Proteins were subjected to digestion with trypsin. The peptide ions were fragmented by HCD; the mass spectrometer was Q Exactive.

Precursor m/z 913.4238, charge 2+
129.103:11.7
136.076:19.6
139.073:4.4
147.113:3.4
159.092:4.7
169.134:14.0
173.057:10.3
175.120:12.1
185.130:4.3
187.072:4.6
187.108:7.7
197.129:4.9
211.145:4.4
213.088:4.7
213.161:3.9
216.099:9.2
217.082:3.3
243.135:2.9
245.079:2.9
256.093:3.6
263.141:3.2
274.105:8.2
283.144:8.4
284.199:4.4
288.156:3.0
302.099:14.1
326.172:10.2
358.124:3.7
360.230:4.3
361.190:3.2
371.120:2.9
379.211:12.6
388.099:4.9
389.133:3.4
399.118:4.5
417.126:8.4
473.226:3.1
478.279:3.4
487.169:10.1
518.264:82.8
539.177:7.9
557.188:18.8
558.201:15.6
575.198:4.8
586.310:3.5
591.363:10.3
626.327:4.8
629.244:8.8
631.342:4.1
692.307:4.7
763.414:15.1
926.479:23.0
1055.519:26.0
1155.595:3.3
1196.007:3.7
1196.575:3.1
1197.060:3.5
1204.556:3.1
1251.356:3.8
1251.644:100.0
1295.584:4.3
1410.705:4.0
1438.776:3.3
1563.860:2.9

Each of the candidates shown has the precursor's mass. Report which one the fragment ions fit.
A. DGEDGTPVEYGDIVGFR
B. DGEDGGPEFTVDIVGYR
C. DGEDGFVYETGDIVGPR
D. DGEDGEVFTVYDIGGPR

A

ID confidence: 99%
Peak labels:
y11: 1251.644
y9: 1055.519
y8: 926.479
Y immonium: 136.076
b6-18: 557.188
y7: 763.414
b3: 302.099
internal PV-28: 169.134
y3: 379.211
y1: 175.120
b2: 173.057
y5: 591.363
internal PVE: 326.172
b4: 417.126
a3: 274.105
internal PV: 197.129
y11^2: 626.327
b6: 575.198
internal GE: 187.072
b4-18: 399.118
internal IV: 213.161
a4: 389.133
y4: 478.279
internal ED-28: 217.082
internal ED: 245.079